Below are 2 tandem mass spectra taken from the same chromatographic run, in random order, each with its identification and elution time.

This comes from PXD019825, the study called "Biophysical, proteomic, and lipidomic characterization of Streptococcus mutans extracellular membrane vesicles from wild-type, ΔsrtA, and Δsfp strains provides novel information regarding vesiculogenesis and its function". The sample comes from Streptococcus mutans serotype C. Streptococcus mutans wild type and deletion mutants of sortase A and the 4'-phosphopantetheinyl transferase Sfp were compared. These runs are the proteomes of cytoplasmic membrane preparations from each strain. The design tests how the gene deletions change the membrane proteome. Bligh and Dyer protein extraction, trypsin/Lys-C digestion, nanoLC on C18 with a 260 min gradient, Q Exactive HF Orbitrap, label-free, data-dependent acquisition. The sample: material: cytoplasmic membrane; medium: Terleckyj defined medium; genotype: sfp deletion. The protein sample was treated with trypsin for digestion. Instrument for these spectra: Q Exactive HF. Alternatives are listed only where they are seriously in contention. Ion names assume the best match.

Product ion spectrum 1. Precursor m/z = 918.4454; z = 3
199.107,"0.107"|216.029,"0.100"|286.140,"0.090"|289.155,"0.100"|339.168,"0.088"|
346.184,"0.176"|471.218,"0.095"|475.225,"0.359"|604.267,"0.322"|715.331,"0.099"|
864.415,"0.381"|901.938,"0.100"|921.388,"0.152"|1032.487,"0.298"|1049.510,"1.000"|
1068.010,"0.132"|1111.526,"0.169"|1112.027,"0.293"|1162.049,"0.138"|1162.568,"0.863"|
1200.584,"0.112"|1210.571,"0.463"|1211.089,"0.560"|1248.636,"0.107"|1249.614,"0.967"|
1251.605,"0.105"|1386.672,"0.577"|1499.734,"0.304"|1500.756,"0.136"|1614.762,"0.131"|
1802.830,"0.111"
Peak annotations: y3 at 346.184, y4 at 475.225, y5 at 604.267, y7 at 864.415, y9 at 1049.510, y10 at 1162.568, y11 at 1249.614, y12 at 1386.672, y13 at 1499.734, y14 at 1614.762, y16(2+) at 901.938, y18(2+) at 1032.487, y19(2+) at 1068.010, y20(2+) at 1111.526, y21(2+) at 1162.049, y22(2+) at 1210.571, internal-PT at 199.107, internal-PTS at 286.140, internal-PTSAN at 471.218, y20(2+) 13C at 1112.027
Peptide: GIYPTSANFSTDLHSLGQFIQ(deam)EGNR (99%)
RT: 111.6 min

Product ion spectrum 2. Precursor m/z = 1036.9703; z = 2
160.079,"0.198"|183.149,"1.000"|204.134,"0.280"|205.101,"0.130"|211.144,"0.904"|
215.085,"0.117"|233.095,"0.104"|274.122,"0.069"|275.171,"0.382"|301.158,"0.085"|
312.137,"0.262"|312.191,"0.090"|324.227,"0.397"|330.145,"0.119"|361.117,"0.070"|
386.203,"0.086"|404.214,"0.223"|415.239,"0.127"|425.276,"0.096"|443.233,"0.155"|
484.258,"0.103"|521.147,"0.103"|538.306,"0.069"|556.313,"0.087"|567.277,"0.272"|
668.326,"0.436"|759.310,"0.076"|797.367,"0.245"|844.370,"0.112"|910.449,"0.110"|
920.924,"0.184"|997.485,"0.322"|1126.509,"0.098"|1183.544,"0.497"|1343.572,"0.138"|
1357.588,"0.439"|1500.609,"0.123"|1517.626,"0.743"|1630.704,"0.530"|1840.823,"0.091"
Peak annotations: y2 at 204.134, y3 at 275.171, y4 at 404.214, y5 at 567.277, y6 at 668.326, y7 at 797.367, y8 at 910.449, y9 at 997.485, y10 at 1126.509, y11 at 1183.544, y12 at 1357.588, y13 at 1517.626, y13(2+) at 759.310, y14 at 1630.704, y16 at 1840.823, y16(2+) at 920.924, b2 at 233.095, b3 at 330.145, b4 at 443.233, b5 at 556.313, y4-H2O at 386.203, y13-NH3 at 1500.609, b2-H2O at 215.085, b3-H2O at 312.137, b5-H2O at 538.306, a2 at 205.101, a4 at 415.239, internal-PI-CO at 183.149, internal-PI at 211.144, internal-LC(cam) at 274.122, internal-TPI at 312.191, internal-PIL at 324.227, internal-C(pam)GE at 361.117, internal-TPIL at 425.276, internal-PILC(cam) at 484.258, internal-C(cam)C(pam)GE at 521.147
Peptide: MTPILC(cam)C(pam)GESLETYEAGK (90%)
RT: 79.8 min